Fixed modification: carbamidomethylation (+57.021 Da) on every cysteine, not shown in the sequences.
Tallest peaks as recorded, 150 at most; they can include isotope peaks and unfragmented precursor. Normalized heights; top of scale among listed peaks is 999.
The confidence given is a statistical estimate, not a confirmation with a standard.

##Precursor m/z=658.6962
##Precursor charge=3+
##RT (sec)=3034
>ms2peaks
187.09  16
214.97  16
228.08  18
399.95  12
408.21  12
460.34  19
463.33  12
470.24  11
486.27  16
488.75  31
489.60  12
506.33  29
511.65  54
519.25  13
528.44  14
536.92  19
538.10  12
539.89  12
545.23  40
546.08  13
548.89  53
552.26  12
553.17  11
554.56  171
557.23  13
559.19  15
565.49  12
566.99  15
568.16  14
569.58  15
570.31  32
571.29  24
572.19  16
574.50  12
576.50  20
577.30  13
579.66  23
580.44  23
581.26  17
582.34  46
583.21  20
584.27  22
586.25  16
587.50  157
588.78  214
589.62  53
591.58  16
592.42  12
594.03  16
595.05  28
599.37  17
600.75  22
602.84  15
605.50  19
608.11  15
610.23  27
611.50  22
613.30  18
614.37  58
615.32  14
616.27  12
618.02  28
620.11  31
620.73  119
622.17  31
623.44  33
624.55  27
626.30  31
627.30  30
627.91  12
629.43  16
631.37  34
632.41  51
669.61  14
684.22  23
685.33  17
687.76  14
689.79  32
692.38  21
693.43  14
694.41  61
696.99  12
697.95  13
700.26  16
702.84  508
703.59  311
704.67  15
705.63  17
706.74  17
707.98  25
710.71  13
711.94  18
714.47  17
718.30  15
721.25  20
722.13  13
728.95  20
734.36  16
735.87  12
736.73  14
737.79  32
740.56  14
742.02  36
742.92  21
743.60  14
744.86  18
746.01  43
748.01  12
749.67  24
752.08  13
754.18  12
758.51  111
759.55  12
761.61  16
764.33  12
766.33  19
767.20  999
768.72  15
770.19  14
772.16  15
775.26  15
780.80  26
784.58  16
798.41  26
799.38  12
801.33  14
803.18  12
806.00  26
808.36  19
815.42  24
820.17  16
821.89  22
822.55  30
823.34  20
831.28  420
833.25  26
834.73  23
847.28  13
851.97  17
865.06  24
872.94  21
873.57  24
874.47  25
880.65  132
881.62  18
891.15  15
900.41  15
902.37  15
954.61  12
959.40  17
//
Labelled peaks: 631.37 [y6]; 488.75 [y10^2]; 588.78 [y12^2]; 702.84 [y14^2]; 767.20 [y15^2]; 831.28 [y16^2]; 554.56 [y16^3]; 880.65 [y17^2]; 587.50 [y17^3]; 570.31 [b5]; 798.41 [b7]; 865.06 [b17^2]; 620.73 [y18^3 or b12-17^2]; 799.38 [b7 M+1]
Sequences that fit:
  DVVKKVESLGSNSGATRAR	99%
PTMs: none
Calculated mass: 1973.0654 Da
Precursor mass error: +0.7 ppm
Matched intensity: 48%
Bonds covered: 8 of 18
Protein match: Peptidyl-prolyl cis-trans isomerase (ppi1, P18253)
Position in protein: 135-153
Residues the ladder does not order: D1-V2, V6-E7, S8-L9, G10-S13, G14-R17, A18-R19

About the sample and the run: This sample is of Schizosaccharomyces pombe OY26 origin. Conditions of this sample: strain: oy26; material: whole cell lysate; extract: in-gel digest with AspN. Peptides were produced with Asp-N as the protease. Recorded with CID fragmentation (instrument: LTQ Orbitrap Elite). Expect fragment mass errors of up to 0.5 m/z.